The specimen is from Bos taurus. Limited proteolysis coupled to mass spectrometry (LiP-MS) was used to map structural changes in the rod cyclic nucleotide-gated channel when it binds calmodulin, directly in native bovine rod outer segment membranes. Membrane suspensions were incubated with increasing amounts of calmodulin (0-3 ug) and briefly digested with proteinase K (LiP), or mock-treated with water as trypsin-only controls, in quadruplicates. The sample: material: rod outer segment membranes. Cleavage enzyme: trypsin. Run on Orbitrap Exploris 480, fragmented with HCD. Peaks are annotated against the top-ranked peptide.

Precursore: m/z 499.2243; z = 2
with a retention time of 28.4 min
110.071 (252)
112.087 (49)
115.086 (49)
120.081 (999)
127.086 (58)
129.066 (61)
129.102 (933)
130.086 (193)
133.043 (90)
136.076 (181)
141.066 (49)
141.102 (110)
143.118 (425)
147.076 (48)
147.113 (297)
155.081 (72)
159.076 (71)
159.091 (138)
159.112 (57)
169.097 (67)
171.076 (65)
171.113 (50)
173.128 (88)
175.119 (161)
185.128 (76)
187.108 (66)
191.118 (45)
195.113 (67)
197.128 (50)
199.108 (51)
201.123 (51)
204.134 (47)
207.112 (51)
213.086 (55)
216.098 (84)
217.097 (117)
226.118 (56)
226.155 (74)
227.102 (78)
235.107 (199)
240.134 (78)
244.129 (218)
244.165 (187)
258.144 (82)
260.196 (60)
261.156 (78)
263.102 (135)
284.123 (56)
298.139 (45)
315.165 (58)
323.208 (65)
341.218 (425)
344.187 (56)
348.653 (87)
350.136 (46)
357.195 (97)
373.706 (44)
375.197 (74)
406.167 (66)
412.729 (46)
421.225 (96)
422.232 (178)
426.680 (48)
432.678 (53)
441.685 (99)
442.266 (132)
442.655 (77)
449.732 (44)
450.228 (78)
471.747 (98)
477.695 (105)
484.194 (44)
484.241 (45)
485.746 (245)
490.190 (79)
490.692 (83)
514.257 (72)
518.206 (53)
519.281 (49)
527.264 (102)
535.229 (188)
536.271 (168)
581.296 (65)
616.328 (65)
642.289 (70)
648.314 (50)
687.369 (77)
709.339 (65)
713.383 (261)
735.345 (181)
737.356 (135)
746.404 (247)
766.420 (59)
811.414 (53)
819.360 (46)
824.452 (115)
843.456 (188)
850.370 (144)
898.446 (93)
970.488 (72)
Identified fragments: [(147.113, "y1 +K"), (261.156, "y2 +N"), (375.197, "y3 +N"), (535.229, "y4 +C(cam)"), (648.314, "y5 +I"), (735.345, "y6 +S"), (850.370, "y7 +D"), (263.102, "b2 +FD"), (350.136, "b3 +S"), (129.102, "y1-H2O"), (130.086, "y1-NH3"), (244.129, "y2-NH3"), (518.206, "y4-NH3"), (235.107, "a2"), (120.081, "Imm-F"), (133.043, "Imm-C(cam)")]
Interpretation: FDSIC(cam)NNK (confidence 99%)
Modified residues: carbamidomethylation on C5
Chemical formula: C41H64N12O15S
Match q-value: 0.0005
Peptide ends: one end was not made by the enzyme
Residues whose order the peaks leave open: none